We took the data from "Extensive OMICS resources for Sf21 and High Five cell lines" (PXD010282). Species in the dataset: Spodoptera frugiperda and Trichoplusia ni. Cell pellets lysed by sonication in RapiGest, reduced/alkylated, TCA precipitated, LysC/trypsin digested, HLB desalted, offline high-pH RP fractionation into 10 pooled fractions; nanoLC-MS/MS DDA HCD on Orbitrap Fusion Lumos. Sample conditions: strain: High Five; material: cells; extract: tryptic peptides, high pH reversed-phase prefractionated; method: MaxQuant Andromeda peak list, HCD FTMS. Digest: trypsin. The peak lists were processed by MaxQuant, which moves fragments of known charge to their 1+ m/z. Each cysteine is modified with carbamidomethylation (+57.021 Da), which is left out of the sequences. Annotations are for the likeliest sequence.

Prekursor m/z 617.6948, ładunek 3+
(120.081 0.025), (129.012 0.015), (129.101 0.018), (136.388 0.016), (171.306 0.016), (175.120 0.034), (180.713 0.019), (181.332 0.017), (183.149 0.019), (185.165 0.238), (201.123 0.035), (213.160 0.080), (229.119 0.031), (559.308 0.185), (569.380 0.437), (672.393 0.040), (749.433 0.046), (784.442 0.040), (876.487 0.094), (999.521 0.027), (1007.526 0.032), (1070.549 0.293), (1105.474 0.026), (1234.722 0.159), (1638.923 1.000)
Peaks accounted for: y1 +R (175.120); y5 (569.380); y14²⁺ (784.442); y15 +A (1638.923); b2 +VI (213.160); a2 (185.165); internal DI-CO (201.123); internal DI (229.119)
Proposed sequence: VIAATN[Deamidated]RVDILDPALLR - 0.60